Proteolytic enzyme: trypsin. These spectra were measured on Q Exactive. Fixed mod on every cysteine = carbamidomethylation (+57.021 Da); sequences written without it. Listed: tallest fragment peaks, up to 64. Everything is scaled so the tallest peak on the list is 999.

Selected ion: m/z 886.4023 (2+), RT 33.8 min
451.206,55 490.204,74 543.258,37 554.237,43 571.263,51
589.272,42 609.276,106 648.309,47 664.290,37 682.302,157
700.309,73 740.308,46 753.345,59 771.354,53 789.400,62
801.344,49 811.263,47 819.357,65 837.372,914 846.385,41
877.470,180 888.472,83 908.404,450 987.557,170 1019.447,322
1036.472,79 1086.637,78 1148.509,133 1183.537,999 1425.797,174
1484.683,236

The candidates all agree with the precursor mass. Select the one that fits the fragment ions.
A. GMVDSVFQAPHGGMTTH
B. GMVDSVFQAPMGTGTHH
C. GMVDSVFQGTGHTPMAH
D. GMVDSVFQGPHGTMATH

B; GMVDSVFQAPMGTGTHH. In terms of matched b and y ions, the counts are 8 for A, 10 for B, 6 for C and 6 for D.

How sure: high
Ions assigned:
y4+	451.206
b5+	490.204
b6-H2O+	571.263
b6+	589.272
y6+	609.276
y7+	740.308
y8-H2O+	819.357
y8+	837.372
b8-H2O+	846.385
y9+	908.404
y10-NH3+	1019.447
y10+	1036.472
y11+	1183.537
y14+	1484.683